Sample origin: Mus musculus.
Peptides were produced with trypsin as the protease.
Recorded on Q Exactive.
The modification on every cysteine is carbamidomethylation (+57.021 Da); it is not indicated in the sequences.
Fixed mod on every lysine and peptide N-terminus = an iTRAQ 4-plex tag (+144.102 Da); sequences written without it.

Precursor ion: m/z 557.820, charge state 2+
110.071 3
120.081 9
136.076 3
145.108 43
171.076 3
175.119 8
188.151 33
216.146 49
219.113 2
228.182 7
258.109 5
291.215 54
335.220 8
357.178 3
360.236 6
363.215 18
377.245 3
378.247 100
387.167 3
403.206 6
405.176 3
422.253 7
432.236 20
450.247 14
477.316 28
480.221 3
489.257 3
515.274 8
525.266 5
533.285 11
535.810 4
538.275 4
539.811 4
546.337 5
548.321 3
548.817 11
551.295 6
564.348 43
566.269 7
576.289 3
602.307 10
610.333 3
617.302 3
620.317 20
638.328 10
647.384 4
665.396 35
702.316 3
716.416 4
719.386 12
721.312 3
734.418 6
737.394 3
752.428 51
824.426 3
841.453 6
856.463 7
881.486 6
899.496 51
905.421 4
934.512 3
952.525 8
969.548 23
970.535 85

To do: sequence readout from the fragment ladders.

Converting the precursor at m/z 557.820 (2+) to neutral mass gives 1113.625 Da.

The y ions, taken from the C-terminus, build up from water plus a proton (19.018):
y1 291.215: +272.197 = K(+144.10)
y2 378.247: +87.032 = S
y3 477.316: +99.069 = V
y4 564.348: +87.032 = S
y5 665.396: +101.048 = T
y6 752.428: +87.032 = S
y7 899.496: +147.068 = F
Intact peptide (MH+) less the final y ion: 215.14 = A with the terminal +144.10

b fragments, read from the N-terminus, starting with one proton (1.007):
b1 216.146: +215.139 = A with the terminal +144.10
b2 363.215: +147.069 = F
b3 450.247: +87.032 = S
b4 551.295: +101.048 = T
b5 638.328: +87.033 = S
b6 737.394: +99.066 = V
b7 824.426: +87.032 = S
Last b ion to MH+ minus water: 272.20 = K(+144.10)

AFSTSVSK, calculated mass 1113.627 Da, is the peptide that was matched.

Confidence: 99%
Identified fragments: y1 (291.215), y2 (378.247), y3 (477.316), y4 (564.348), y5 (665.396), y6 (752.428), y7 (899.496), b1 (216.146), b2 (363.215), b3 (450.247), b4 (551.295), b5 (638.328), b6 (737.394), b7 (824.426), y2-H2O (360.236), y4-H2O (546.337), y5-H2O (647.384), y6-H2O (734.418), y7-H2O (881.486), b3-H2O (432.236), b4-H2O (533.285), b5-H2O (620.317), b6-H2O (719.386), a1 (188.151), a2 (335.220), a3 (422.253), a5 (610.333), parent-H2O(2+) (548.817), Imm-F (120.081), cleaved tag (145.108)